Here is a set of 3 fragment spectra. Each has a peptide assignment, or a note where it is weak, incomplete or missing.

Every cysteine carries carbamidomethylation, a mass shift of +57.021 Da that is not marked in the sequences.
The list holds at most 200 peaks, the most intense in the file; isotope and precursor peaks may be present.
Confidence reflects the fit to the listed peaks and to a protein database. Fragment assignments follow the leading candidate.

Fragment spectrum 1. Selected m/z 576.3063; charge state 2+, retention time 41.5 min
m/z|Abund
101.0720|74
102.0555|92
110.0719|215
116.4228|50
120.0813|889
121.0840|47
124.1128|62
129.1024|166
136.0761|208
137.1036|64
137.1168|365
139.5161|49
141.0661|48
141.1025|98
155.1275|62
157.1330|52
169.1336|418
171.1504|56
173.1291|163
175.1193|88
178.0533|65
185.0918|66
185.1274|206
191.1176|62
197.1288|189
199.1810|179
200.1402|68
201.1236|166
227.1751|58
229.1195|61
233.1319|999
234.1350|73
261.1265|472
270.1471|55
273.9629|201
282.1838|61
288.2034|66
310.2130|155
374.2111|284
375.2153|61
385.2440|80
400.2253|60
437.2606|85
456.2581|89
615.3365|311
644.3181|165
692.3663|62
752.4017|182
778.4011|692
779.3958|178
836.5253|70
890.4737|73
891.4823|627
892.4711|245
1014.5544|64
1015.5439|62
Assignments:
- 185.1274: y1
- 385.2440: y3
- 615.3365: y5
- 778.4011: y6
- 891.4823: y7
- 261.1265: b2
- 374.2111: b3
- 197.1288: b2-CH4SO
- 310.2130: b3-CH4SO
- 233.1319: a2
- 173.1291: internal VT-CO
- 199.1810: internal LL-CO
- 201.1236: internal VT
- 227.1751: internal LL
- 229.1195: internal EV
- 102.0555: Imm-E
- 136.0761: Imm-Y
- 234.1350: a2 M+1
- 375.2153: b3 M+1
Leading candidate: M(+15.99)LLYTEVTR(+10.01)
Confidence: near certain
Theoretical neutral mass: 1150.5932 Da | Precursor error: +4.2 ppm | Order not shown by the fragments: M1-L2, T5-E6, V7-T8

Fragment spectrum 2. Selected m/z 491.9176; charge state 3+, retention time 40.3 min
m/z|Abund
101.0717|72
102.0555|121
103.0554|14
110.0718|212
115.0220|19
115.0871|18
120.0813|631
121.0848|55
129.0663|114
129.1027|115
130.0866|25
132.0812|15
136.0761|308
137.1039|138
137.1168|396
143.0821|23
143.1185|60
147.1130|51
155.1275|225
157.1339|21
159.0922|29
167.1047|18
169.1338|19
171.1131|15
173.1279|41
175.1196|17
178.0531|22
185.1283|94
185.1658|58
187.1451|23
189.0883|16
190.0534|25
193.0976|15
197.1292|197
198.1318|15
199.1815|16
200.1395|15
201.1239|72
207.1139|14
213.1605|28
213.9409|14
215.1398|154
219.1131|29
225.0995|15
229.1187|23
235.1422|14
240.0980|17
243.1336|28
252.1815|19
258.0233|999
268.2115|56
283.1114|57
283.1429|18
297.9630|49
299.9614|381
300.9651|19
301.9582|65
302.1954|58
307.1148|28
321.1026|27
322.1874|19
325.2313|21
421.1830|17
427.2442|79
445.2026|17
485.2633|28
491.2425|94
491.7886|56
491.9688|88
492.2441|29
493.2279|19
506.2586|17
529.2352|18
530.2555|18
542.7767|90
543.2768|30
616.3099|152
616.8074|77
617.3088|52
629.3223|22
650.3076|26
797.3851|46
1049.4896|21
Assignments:
- 155.1275: y1
- 268.2115: y2
- 325.2313: y3
- 485.2633: y8(2+)
- 542.7767: y9(2+)
- 616.3099: y10(2+)
- 243.1336: b2
- 137.1168: y1-H2O
- 102.0555: a1
- 215.1398: a2
- 120.0813: Imm-F
- 136.0761: Imm-Y
- 121.0848: Imm-F M+1
- 543.2768: y9(2+) M+1
- 616.8074: y10(2+) M+1
- 617.3088: y10(2+) M+2
Leading candidate: EIFDR(+10.01)YGEEGLK(+8.01)
Confidence: likely

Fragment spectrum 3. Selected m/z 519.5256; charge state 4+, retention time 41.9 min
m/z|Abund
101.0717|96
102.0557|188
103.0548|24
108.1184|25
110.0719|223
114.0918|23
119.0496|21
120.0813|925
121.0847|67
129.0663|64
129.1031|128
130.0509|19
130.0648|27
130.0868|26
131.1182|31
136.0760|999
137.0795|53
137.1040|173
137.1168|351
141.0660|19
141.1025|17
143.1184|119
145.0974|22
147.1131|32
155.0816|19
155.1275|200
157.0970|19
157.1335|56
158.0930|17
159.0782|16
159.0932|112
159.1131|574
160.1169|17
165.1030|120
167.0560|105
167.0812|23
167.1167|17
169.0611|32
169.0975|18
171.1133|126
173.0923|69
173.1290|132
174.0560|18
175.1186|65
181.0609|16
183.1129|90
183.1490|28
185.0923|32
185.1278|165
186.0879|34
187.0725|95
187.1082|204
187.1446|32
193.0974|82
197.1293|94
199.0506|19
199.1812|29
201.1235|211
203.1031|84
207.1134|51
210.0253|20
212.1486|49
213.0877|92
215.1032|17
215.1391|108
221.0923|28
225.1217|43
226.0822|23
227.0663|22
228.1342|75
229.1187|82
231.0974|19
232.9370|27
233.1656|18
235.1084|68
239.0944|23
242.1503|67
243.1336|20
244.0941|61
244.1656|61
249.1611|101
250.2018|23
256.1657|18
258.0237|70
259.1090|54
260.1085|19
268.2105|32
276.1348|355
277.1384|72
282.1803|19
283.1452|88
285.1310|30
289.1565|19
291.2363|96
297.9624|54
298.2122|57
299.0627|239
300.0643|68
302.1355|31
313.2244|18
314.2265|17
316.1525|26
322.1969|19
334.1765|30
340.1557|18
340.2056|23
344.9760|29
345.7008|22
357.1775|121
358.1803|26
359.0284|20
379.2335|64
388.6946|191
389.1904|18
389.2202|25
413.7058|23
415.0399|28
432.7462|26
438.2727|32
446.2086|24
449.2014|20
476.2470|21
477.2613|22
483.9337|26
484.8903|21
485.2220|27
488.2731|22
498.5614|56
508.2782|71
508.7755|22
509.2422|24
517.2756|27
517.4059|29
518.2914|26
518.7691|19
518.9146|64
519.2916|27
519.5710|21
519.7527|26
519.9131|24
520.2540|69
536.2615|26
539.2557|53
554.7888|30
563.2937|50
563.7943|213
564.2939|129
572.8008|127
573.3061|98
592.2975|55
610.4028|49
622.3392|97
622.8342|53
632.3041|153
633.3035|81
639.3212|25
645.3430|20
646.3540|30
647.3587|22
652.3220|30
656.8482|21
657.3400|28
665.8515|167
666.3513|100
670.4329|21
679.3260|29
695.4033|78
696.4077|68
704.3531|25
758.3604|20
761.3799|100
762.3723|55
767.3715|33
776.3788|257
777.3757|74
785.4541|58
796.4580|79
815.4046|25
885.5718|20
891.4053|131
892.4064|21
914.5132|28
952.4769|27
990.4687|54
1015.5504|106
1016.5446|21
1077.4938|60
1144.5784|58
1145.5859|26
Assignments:
- 155.1275: y1
- 291.2363: y2
- 670.4329: y5
- 785.4541: y6
- 1015.5504: y8
- 508.2782: y8(2+)
- 572.8008: y9(2+)
- 622.3392: y10(2+)
- 665.8515: y11(2+)
- 276.1348: b2
- 389.2202: b3
- 517.2756: b4
- 632.3041: b5
- 137.1168: y1-H2O
- 563.7943: y9-H2O(2+)
- 656.8482: y11-H2O(2+)
- 657.3400: y11-NH3(2+)
- 259.1090: b2-NH3
- 815.4046: b7-NH3
- 952.4769: b16-NH3(2+)
- 316.1525: internal DIS
- 357.1775: internal IQD
- 101.0717: Imm-Q
- 102.0557: Imm-E
- 120.0813: Imm-F
- 121.0847: Imm-F M+1
- 277.1384: b2 M+1
- 358.1803: internal IQD M+1
- 508.7755: y8(2+) M+1
- 564.2939: y9-H2O(2+) M+1
- 573.3061: y9(2+) M+1
- 633.3035: b5 M+1
- 666.3513: y11(2+) M+1
Leading candidate: FQIQDISVETEDNK(+8.01)EK(+8.01)K(+8.01)
Confidence: near certain
Theoretical neutral mass: 2074.0645 Da | Precursor error: +4.3 ppm | Order not shown by the fragments: F1-Q2, T10-E11, N13-E15

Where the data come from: Experimental condition: organism: Homo sapiens; hepatitis C virus; strain: Huh7.5; material: cell lysate streptavidin pull-down; extract: biotinylated proteins, streptavidin enrichment, in-gel trypsin digest. Peptides were generated by digestion with trypsin. The mass spectrometer used was Q Exactive, with HCD as the fragmentation method.